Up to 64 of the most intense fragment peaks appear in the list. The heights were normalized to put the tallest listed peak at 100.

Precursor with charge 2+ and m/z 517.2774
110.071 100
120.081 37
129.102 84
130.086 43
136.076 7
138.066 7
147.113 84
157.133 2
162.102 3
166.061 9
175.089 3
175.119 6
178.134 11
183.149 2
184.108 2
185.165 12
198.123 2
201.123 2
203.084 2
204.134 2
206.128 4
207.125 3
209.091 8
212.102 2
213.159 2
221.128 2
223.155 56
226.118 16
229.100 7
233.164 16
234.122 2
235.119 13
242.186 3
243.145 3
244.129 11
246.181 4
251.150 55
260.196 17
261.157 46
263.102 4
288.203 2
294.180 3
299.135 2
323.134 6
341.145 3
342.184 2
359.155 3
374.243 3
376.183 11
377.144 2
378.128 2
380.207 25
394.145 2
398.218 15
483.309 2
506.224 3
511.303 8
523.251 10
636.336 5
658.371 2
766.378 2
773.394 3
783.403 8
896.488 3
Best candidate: HLFLFDNK (0.99)
Theoretical neutral mass: 1032.5393 Da
Share of listed intensity explained: 77%
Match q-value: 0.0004
Neutral mass: 1032.540 Da
Fragment ions: 147.113: y1 | 261.157: y2 | 376.183: y3 | 523.251: y4 | 636.336: y5 | 783.403: y6 | 896.488: y7 | 251.150: b2 | 398.218: b3 | 511.303: b4 | 658.371: b5 | 773.394: b6 | 129.102: y1-H2O | 130.086: y1-NH3 | 243.145: y2-H2O | 244.129: y2-NH3 | 359.155: y3-NH3 | 506.224: y4-NH3 | 766.378: y6-NH3 | 380.207: b3-H2O | 223.155: a2 | 483.309: a4 | 263.102: FD internal | 374.243: LFL internal | 377.144: FDN internal | 110.071: Imm-H | 120.081: Imm-F

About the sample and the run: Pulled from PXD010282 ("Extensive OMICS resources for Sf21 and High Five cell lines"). Species listed for the study: Spodoptera frugiperda and Trichoplusia ni. Recorded for this sample: strain: Sf21; material: cells; extract: tryptic peptides, high pH reversed-phase prefractionated; method: MaxQuant Andromeda peak list, HCD FTMS. Enzymatic digestion was performed using trypsin. Where isotope peaks gave a fragment's charge, it was converted to its singly charged m/z.